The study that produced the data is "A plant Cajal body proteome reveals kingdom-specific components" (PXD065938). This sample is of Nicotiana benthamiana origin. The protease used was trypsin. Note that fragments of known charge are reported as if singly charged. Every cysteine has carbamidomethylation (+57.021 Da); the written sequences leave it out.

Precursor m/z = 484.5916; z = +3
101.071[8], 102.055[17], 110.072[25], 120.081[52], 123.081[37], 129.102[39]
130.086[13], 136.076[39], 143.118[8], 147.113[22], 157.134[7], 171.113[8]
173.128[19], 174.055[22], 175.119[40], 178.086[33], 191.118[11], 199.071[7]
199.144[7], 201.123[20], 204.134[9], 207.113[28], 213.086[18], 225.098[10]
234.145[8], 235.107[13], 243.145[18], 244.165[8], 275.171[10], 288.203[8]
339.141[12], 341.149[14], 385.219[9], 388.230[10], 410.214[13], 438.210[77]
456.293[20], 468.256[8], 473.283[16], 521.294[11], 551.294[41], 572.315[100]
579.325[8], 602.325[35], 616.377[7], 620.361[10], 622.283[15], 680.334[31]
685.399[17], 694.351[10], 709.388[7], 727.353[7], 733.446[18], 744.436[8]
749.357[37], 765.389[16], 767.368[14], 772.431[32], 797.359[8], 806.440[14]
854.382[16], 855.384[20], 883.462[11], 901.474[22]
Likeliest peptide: HSNVLESLSPNVR [99%]
Formula: C61H102N20O21
Precursor error: +0.1 ppm
Matched intensity: 46%
Bond coverage: 10 of 12
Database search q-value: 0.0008
Protein: Nucleosome assembly protein 12-like (LOC107805437, A0A1S4B7Q9)
Protein positions: 40-52
Explained peaks: immonium E at 102.055; immonium H at 110.072; internal SL-CO at 173.128; y1 at 175.119; internal SL at 201.123; b2 at 225.098; y4++ at 243.145; b3 at 339.141; y3 at 388.230; a4 at 410.214; b4 at 438.210; y4-NH3 at 468.256; b5 at 551.294; y5 at 572.315; b6 at 680.334; y6 at 685.399; b7-H2O at 749.357; b7 at 767.368; y7 at 772.431; y8-H2O at 883.462; y8 at 901.474